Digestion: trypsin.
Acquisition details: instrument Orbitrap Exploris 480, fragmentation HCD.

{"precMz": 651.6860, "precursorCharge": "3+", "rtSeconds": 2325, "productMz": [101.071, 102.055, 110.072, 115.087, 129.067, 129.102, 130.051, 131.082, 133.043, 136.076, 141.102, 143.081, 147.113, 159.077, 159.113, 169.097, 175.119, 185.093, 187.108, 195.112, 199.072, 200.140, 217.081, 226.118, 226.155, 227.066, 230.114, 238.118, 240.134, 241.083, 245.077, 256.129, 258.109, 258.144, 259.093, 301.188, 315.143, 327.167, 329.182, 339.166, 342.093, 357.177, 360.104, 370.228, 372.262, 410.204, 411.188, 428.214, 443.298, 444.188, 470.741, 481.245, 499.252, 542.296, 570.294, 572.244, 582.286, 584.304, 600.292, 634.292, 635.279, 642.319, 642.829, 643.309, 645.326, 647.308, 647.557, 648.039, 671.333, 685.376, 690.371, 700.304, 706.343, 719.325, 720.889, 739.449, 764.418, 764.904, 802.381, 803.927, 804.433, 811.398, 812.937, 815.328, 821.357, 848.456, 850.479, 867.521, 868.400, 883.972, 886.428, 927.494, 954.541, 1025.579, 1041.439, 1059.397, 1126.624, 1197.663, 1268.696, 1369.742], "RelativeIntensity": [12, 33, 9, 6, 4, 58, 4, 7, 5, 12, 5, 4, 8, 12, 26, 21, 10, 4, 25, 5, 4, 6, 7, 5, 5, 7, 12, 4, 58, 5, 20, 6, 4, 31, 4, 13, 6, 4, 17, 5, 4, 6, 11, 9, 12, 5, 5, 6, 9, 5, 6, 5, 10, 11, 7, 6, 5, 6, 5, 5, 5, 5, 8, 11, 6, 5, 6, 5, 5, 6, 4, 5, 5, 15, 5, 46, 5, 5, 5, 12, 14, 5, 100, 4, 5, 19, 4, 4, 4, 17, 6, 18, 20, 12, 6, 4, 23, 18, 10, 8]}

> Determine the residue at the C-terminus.
K = lysine.

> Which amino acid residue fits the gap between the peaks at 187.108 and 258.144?
The gap amounts to 71.036; the matching residue is alanine (A) at residue mass 71.037.

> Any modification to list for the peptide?
No, none to report.

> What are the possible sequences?
VSAAPSATAATASQPAQAPKK [confident, 99%]

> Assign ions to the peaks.
812.937 y17++, 129.102 y1-H2O, 240.134 b3-H2O, 739.449 y7, 258.144 b3, 159.113 a2, 187.108 b2, 1126.624 y11, 169.097 b2-H2O, 954.541 y9, 848.456 y18++, 927.494 y20++, 1197.663 y12, 883.972 y19++, 329.182 b4, 804.433 y17-NH3++, 301.188 a4, 1025.579 y10, 101.071 immonium Q, 372.262 y3, 803.927 y17-H2O++, 230.114 internal SAA, 159.077 internal SA, 499.252 internal PSATAA, 1268.696 y13, 370.228 y7++, 443.298 y4, 147.113 y1, 1369.742 y14, 131.082 internal SA-CO, 428.214 internal PSATA, 256.129 internal APS, 357.177 internal PSAT, 685.376 y14++, 115.087 internal AA-CO, 584.304 b7, 764.418 y16++, 226.118 internal QP, 226.155 internal PK, 720.889 y15++, 238.118 internal APS-H2O, 185.093 internal PS, 143.081 internal AA, 850.479 y8-NH3, 327.167 internal SAAP

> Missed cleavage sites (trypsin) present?
1, after K20.